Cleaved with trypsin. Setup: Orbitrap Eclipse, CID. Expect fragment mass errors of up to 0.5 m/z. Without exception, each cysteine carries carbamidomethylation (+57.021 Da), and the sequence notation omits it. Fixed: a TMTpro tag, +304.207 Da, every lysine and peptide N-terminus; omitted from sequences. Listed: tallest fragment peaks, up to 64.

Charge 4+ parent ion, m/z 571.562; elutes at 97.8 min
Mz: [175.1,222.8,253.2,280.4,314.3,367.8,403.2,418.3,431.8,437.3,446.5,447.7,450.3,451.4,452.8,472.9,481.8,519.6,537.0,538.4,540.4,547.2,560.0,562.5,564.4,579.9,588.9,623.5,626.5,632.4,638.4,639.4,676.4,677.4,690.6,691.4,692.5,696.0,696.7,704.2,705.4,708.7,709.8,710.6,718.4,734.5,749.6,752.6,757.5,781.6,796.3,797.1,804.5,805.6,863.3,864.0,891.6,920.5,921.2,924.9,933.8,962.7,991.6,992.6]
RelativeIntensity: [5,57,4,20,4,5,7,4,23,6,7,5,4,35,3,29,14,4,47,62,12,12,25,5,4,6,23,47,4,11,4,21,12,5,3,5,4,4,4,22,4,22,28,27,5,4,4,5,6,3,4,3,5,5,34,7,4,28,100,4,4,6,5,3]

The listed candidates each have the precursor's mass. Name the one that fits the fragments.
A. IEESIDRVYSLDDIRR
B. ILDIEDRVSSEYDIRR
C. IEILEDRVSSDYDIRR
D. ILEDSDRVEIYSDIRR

Final answer: A, IEESIDRVYSLDDIRR.

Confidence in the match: 0.99
Assigned peaks: 175.1 -> y1; 222.8 -> y3++; 280.4 -> y4++; 431.8 -> y10+++; 804.5 -> y13++; 537.0 -> y13+++; 418.3 -> b1; 547.2 -> b2; 676.4 -> b3; 991.6 -> b6; 863.3 -> b12++; 920.5 -> b13++; 560.0 -> y9-H2O++; 704.2 -> y11++ or b15+++; 677.4 -> b3 M+1; 992.6 -> b6 M+1